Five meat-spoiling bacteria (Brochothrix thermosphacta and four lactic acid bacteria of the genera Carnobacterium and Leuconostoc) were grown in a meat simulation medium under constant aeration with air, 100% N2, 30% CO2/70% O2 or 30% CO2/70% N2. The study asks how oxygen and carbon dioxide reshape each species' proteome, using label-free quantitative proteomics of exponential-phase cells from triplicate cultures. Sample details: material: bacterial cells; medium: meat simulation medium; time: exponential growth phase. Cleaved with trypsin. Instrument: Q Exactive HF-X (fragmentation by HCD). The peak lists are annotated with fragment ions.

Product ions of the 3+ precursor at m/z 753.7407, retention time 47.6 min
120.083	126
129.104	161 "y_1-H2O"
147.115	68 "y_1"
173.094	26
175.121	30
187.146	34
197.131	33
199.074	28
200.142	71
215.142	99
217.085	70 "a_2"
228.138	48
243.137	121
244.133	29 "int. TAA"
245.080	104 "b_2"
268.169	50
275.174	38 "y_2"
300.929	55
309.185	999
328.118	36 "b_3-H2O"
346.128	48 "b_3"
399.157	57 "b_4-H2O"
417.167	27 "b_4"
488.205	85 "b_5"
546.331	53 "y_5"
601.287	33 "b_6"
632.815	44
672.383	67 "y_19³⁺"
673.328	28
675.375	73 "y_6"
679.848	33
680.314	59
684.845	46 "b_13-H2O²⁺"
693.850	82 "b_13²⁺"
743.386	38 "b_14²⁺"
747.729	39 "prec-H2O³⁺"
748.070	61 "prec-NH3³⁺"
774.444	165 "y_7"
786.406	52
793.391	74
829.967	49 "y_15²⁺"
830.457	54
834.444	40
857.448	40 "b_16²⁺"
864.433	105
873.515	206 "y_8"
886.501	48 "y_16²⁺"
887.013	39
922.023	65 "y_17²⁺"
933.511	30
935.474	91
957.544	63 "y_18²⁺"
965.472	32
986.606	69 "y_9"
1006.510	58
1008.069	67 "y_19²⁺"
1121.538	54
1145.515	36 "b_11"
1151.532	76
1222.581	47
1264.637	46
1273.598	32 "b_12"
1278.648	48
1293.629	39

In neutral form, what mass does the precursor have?
Take the m/z, subtract 1.00728, multiply what remains by 3, and you get 2258.200 Da.

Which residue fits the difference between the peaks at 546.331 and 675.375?
For a gap of 129.044, the match is glutamate (E), with residue mass 129.043.

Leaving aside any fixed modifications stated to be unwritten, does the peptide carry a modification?
Yes, list deamidation on N1.

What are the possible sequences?
N(deam)ETAAIKEDGDKIVVESALQK (secure)